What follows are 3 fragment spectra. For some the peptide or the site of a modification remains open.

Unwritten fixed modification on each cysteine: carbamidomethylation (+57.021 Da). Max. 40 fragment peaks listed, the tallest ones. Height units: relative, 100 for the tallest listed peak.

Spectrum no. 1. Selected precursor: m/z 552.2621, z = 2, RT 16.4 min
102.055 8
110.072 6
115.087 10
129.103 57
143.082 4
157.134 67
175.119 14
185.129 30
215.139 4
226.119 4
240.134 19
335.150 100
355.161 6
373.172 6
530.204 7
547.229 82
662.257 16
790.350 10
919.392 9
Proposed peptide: ALEKDPDCR (prob. 99%)
Ion assignments:
102.055	E immonium
157.134	a2+
175.119	y1+
185.129	b2+
335.150	y2+
355.161	internal EKD-H2O
373.172	internal EKD
530.204	y4-NH3+
547.229	y4+
662.257	y5+
790.350	y6+
919.392	y7+

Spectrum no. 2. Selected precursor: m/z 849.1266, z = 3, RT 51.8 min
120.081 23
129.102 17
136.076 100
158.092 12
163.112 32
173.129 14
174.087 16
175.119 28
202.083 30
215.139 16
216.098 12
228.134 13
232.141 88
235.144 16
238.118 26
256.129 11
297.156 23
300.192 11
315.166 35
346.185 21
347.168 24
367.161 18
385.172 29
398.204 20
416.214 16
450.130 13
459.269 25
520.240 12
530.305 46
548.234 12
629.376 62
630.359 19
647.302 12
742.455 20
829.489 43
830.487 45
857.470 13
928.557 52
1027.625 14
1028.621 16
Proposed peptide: NSITLTNLNPGTEYVVSIVALNGR (prob. 99%)
Ion assignments:
136.076	Y immonium
158.092	y1-NH3+
174.087	a2+
175.119	y1+
202.083	b2+
215.139	internal IT
216.098	internal TN
228.134	internal NL
232.141	y2+
238.118	internal PGT-H2O
256.129	internal PGT
297.156	b3-H2O+
300.192	internal VSI
315.166	b3+
346.185	y3+
385.172	internal PGTE
398.204	b4-H2O+
416.214	b4+
459.269	y4+
530.305	y5+
548.234	internal PGTEY
629.376	y6+
647.302	internal PGTEYV
742.455	y7+
829.489	y8+
830.487	y8+ iso1
857.470	b8+
928.557	y9+
1027.625	y10+
1028.621	y10+ iso1

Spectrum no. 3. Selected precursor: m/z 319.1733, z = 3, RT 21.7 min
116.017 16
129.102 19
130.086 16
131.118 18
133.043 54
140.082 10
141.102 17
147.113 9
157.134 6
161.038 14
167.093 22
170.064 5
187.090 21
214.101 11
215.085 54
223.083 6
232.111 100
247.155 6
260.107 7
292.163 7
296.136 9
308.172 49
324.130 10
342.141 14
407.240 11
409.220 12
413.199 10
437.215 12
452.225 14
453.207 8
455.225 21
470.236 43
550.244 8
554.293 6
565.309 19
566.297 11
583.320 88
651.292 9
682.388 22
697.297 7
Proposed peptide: no reliable match

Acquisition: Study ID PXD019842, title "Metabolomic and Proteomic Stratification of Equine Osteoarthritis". The material is from Equus caballus. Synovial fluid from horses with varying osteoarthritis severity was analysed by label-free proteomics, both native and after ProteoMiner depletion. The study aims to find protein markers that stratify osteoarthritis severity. Conditions of this sample: material: synovial fluid; extract: native (no depletion). Peptides were produced with trypsin as the protease. MS/MS acquired on Q Exactive.